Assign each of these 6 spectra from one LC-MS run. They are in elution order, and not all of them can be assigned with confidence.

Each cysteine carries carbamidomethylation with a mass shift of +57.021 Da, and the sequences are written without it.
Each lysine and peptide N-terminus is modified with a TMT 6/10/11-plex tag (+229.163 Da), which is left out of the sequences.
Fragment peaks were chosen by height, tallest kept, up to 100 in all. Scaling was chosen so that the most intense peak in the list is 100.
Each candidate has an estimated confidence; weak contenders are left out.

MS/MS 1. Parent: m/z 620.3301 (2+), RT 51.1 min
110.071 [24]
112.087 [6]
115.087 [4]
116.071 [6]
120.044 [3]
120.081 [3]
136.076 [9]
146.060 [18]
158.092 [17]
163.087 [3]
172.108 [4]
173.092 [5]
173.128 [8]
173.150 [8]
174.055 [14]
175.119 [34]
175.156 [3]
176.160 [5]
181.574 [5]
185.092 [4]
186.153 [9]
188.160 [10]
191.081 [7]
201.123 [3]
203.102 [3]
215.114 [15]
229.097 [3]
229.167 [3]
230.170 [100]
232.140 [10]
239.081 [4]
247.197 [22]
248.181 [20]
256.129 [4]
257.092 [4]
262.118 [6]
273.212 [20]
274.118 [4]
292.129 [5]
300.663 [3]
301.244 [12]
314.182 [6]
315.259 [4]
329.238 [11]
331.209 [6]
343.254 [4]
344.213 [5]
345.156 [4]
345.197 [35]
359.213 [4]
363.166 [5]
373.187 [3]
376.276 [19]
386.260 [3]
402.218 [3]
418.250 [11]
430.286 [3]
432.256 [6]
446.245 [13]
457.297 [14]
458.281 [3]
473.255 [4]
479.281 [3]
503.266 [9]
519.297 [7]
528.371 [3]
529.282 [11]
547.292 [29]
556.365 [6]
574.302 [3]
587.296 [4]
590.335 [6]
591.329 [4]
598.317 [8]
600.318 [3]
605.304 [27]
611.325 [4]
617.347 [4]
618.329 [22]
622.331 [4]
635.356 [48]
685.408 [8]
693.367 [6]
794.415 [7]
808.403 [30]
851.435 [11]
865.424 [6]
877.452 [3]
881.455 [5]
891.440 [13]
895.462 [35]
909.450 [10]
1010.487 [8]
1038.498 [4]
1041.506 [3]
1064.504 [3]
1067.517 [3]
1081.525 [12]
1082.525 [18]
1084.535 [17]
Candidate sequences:
#1 DTTAW[Trp->Kynurenin]TVGR [0.90]
Precursor error: -0.1 ppm; Bonds covered: 8 of 8; Measured neutral mass: 1238.646 Da
Assignments: y1 175.119; y2 232.140; y3 331.209; y4 432.256; y5 622.331; y6 693.367; y7 794.415; y8 895.462; b1 345.197; b2 446.245; b3 547.292; b4 618.329; b5 808.403; b6 909.450; y1-17 158.092; y2-17 215.114; y3-17 314.182; y5-17 605.304; y8-18 877.452; b3-18 529.282; b4-18 600.318; b6-18 891.440; a2 418.250; a3 519.297; a4 590.335; a6 881.455; prec-18^2 611.325; int TAW[Trp->Kynurenin]-18 345.156; int TAW[Trp->Kynurenin] 363.166; R-17 immonium 112.087; cleaved tag 230.170

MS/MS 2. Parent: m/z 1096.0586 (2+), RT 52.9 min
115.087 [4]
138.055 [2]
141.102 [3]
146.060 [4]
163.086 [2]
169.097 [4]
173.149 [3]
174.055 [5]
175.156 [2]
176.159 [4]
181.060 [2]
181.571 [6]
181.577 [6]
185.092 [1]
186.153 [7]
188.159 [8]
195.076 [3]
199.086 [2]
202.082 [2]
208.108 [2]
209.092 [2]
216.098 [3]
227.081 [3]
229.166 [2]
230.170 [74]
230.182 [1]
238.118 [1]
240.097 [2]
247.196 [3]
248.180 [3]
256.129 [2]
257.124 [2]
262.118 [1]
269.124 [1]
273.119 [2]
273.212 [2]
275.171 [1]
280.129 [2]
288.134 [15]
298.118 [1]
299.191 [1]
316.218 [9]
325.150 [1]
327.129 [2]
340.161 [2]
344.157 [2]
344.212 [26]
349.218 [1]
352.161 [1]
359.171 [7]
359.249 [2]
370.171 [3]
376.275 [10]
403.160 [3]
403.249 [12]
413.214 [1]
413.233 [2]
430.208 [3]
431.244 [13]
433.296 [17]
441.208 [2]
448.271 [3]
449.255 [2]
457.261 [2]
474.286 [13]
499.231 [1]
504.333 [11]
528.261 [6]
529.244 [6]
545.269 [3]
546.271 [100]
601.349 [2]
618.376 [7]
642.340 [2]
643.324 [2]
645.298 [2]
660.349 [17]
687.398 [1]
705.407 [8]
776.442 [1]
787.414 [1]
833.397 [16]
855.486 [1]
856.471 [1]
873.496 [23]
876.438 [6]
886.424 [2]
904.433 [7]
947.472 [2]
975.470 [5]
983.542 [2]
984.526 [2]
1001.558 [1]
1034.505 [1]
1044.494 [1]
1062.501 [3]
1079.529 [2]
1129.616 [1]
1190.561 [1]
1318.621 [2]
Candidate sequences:
#1 NSDPW[Trp->Kynurenin]AASQQPASNAGK [0.90]
Precursor error: -2.0 ppm; Bonds covered: 16 of 16; Measured neutral mass: 2190.103 Da
Assignments: y1 376.275; y2 433.296; y3 504.333; y4 618.376; y5 705.407; y6 776.442; y7 873.496; y8 1001.558; y9 1129.616; b1 344.212; b2 431.244; b3 546.271; b4 643.324; b5 833.397; b6 904.433; b7 975.470; b8 1062.501; b9 1190.561; b10 1318.621; y1-17 359.249; y4-17 601.349; y5-18 687.398; y7-18 855.486; y7-17 856.471; y8-18 983.542; y8-17 984.526; b2-18 413.233; b3-18 528.261; b3-17 529.244; b6-18 886.424; b8-18 1044.494; a1 316.218; a2 403.249; a6 876.438; a7 947.472; a8 1034.505; int PA-28 141.102; int PA 169.097; int SN 202.082; int SQ 216.098; int PAS-18 238.118; int PAS 256.129; int QQ 257.124; int W[Trp->Kynurenin]A 262.118; int ASN 273.119; int PW[Trp->Kynurenin] 288.134; int SQQ 344.157; int PW[Trp->Kynurenin]A 359.171; int PASN 370.171; int DPW[Trp->Kynurenin] 403.160; int PW[Trp->Kynurenin]AA 430.208; int SQQP 441.208; int PW[Trp->Kynurenin]AASQ 645.298; cleaved tag 230.170

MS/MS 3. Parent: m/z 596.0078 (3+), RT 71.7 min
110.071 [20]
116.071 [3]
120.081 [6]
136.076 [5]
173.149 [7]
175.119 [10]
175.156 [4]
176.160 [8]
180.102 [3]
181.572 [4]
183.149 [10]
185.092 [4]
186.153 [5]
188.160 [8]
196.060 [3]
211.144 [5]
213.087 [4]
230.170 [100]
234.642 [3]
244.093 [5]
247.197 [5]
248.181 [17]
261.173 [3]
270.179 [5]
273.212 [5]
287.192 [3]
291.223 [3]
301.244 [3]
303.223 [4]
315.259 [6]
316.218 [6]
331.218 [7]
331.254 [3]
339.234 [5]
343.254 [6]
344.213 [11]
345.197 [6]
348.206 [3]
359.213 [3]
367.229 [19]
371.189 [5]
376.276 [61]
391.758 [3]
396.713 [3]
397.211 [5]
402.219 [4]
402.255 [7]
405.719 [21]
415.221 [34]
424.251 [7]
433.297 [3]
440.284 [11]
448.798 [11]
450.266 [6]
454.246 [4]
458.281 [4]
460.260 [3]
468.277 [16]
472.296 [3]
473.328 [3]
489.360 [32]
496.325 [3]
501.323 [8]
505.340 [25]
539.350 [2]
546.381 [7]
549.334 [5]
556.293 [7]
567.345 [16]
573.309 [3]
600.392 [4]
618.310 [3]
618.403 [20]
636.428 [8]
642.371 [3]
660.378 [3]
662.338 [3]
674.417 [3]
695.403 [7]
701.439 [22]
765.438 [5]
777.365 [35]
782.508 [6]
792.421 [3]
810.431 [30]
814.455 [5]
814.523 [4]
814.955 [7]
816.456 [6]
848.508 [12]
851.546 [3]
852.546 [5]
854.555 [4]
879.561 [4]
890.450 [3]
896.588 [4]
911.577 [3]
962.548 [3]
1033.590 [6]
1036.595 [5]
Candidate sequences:
#1 HTVQDPLM[Oxidation]ELK selected as M+1 [0.90]
Bonds covered: 10 of 10; Measured neutral mass: 1785.002 Da (M+1 peak)
Assignments: y1 376.276; y2 489.360; y3 618.403; y4 765.438; b1 367.229; b2 468.277; b2^2 234.642; b3 567.345; b4 695.403; b4^2 348.206; b5 810.431; b5^2 405.719; b6^2 454.246; y3-18 600.392; y4-64 701.439; y5-64 814.523; y6-64 911.577; b2-18 450.266; b3-18 549.334; b5-18 792.421; b5-18^2 396.713; b6-17 890.450; a1 339.234; a2 440.284; a3 539.350; H immonium 110.071; cleaved tag 230.170; b5-18^2 13C 397.211

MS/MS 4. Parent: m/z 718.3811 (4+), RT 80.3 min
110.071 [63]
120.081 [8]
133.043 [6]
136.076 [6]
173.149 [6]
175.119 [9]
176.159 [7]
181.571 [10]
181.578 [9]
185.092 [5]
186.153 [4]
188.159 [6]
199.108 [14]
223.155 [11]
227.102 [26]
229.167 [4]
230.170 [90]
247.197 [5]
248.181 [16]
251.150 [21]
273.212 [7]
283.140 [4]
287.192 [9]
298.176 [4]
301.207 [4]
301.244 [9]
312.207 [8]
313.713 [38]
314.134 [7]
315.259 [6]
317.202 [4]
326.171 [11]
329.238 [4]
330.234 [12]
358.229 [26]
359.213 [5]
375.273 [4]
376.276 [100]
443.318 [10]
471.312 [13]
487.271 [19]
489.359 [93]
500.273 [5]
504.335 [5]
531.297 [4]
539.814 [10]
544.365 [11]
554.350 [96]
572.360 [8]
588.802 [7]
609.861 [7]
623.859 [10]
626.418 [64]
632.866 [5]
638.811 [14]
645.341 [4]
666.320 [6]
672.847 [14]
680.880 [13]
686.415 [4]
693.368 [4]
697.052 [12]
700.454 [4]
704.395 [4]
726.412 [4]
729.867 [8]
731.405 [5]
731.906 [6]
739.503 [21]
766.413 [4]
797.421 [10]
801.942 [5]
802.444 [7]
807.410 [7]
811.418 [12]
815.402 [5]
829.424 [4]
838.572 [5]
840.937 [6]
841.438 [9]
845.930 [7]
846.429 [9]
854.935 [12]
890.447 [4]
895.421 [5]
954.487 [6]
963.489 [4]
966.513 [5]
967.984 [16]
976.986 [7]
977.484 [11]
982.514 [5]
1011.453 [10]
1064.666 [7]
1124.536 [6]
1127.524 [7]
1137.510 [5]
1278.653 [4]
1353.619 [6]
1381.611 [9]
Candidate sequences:
#1 GAITPPRSS[Phospho]PANTCSPEVIHLK [0.60]
#2 GAIT[Phospho]PPRSSPANTCSPEVIHLK [0.20]
#3 GAITPPRS[Phospho]SPANTCSPEVIHLK [0.15]
These differ only in where the modification sits.
Measured neutral mass: 2869.495 Da
Assignments (top candidate): y1 376.276; y2 489.359; y3 626.418; y3^2 313.713; y4 739.503; y5 838.572; y7 1064.666; b1 287.192; b2 358.229; b3 471.312; b4 572.360; b9^2 588.802; b11^2 672.847; b12^2 729.867; b4-18 554.350; b9-98^2 539.814; b11-98^2 623.859; b12-98^2 680.880; b13-98^2 731.405; b14-98^2 811.418; b15-98^2 854.935; b17-98^2 967.984; a2 330.234; a3 443.318; a4 544.365; int SP 185.092; int TP 199.108; int IH-28 223.155; int PE 227.102; int IH 251.150; int PAN 283.140; int SPE 314.134; int PEV 326.171; H immonium 110.071; C(cam) immonium 133.043; cleaved tag 230.170; b13-98^2 13C 731.906

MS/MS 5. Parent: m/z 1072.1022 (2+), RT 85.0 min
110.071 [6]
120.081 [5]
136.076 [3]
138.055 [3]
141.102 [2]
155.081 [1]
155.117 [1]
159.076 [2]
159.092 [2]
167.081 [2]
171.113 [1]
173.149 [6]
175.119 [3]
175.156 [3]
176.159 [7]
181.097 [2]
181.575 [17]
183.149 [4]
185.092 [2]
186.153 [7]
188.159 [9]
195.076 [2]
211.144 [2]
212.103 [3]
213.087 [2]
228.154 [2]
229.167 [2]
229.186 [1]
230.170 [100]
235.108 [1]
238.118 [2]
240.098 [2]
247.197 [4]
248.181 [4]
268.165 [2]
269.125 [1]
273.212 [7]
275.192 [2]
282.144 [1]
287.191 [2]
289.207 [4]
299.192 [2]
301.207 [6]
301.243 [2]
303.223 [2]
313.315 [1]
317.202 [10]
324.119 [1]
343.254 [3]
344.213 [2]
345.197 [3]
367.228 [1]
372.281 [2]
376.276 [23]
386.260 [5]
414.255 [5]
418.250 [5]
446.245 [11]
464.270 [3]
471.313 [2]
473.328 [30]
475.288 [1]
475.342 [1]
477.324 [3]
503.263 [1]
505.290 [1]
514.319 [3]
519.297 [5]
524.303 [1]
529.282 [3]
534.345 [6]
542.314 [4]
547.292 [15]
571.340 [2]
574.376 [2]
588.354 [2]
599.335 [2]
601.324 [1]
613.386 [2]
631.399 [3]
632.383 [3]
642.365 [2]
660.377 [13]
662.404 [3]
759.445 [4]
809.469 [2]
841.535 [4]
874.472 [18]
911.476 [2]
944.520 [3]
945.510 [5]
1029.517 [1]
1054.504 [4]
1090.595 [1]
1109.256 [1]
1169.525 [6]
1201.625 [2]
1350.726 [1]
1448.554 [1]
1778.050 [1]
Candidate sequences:
#1 SETLVN[Deamidated]AQQTPLGTPK [0.99]
Precursor error: -1.8 ppm; Bonds covered: 13 of 15; Measured neutral mass: 2142.190 Da
Assignments: y1 376.276; y2 473.328; y3 574.376; y4 631.399; y6 841.535; b1 317.202; b2 446.245; b3 547.292; b4 660.377; b5 759.445; b6 874.472; b7 945.510; b9 1201.625; y4-18 613.386; b3-18 529.282; b4-18 642.365; a1 289.207; a2 418.250; a3 519.297; a4 632.383; int PLG 268.165; cleaved tag 230.170

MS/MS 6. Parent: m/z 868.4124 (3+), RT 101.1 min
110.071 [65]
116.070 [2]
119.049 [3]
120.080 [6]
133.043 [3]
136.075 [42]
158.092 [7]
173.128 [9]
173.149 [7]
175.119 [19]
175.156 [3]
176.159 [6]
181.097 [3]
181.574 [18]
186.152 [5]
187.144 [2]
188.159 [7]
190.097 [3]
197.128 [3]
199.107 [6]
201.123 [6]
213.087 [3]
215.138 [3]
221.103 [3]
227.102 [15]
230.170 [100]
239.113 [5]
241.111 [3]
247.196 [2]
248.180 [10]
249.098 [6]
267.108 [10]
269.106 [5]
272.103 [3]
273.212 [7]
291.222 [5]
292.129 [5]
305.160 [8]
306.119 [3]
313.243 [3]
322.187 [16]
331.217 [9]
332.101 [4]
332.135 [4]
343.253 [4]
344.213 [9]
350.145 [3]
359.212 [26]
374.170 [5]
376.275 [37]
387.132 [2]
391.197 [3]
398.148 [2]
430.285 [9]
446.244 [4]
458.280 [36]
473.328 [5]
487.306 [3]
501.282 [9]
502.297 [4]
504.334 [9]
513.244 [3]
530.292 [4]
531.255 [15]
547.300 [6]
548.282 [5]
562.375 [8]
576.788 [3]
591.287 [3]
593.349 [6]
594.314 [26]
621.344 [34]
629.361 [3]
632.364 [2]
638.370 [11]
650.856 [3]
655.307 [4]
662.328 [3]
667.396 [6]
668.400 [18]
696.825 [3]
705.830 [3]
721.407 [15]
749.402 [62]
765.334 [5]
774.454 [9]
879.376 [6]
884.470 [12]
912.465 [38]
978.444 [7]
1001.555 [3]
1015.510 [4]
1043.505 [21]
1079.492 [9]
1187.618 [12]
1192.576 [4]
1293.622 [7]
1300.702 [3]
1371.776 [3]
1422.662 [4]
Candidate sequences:
#1 EVYQYMHETITVNGCPEFR selected as M+1 [0.99]
Bonds covered: 16 of 18; Measured neutral mass: 2602.215 Da (M+1 peak)
Assignments: y1 175.119; y2 322.187; y4 548.282; y6 765.334; y7 879.376; y8 978.444; y9 1079.492; y10 1192.576; y11 1293.622; y12 1422.662; b1 359.212; b2 458.280; b3 621.344; b4 749.402; b5 912.465; b6 1043.505; b8^2 655.307; b9^2 705.830; y1-17 158.092; y2-17 305.160; y4-17 531.255; b9-18^2 696.825; a1 331.217; a2 430.285; a3 593.349; a4 721.407; a5 884.470; a6 1015.510; int TV-28 173.128; int TI-28 187.144; int TI-18 197.128; int PE-28 199.107; int TV 201.123; int TI 215.138; int PE 227.102; int HE-28 239.113; int MH-28 241.111; int HE-18 249.098; int HE 267.108; int MH 269.106; int YQ 292.129; int NGC 332.101; int PEF 374.170; int CPE 387.132; int VYQ 391.197; int MHE 398.148; H immonium 110.071; F immonium 120.080; C(cam) immonium 133.043; Y immonium 136.075; cleaved tag 230.170

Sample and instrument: This sample is of Mus musculus origin. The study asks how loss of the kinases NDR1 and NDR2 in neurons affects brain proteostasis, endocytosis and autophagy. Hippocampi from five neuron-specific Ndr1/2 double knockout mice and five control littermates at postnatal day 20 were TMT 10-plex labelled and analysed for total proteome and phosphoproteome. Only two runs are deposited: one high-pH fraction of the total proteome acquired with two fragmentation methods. The sample: strain: C57BL/6J background; material: hippocampus; time: postnatal day 20; extract: total proteome (phospho-enrichment flow-through), high-pH reversed-phase fraction; tmt mix: 5 control and 5 Ndr1/2 double knockout hippocampi; fraction: high-pH fraction 4. Proteins were digested with trypsin. These are HCD spectra acquired on Orbitrap Eclipse.